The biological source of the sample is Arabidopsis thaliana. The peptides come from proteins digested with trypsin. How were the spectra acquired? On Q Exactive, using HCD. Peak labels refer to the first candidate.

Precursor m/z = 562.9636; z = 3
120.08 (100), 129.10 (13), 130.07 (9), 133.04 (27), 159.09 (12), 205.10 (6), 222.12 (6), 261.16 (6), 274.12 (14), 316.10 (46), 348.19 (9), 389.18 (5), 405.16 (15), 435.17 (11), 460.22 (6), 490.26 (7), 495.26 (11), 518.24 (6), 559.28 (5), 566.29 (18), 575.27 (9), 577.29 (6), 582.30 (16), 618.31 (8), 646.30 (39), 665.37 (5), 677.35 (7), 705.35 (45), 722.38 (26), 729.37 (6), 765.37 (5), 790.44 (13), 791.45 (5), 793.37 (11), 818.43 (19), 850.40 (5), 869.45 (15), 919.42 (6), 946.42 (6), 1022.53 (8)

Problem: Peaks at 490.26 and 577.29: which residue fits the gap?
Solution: The residue mass of serine (S) is 87.03, which matches the gap of 87.03.

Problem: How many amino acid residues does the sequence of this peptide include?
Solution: Residue count: 14.

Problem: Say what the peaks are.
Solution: 261.16 -> y2, 348.19 -> y3, 495.26 -> y4, 566.29 -> y5, 665.37 -> y6, 722.38 -> y7, 869.45 -> y8, 490.26 -> b3, 577.29 -> b4, 705.35 -> b5, 818.43 -> b6, 1022.53 -> b8, 129.10 -> y1-H2O, 559.28 -> b4-H2O, 677.35 -> a5, 790.44 -> a6, 205.10 -> int. FG, 274.12 -> int. WS, 120.08 -> imm(F), 159.09 -> imm(W)

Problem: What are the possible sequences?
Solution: RFWSQIFGVAFSNK - 99%

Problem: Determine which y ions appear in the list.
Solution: y2, y3, y4, y5, y6, y7 and y8.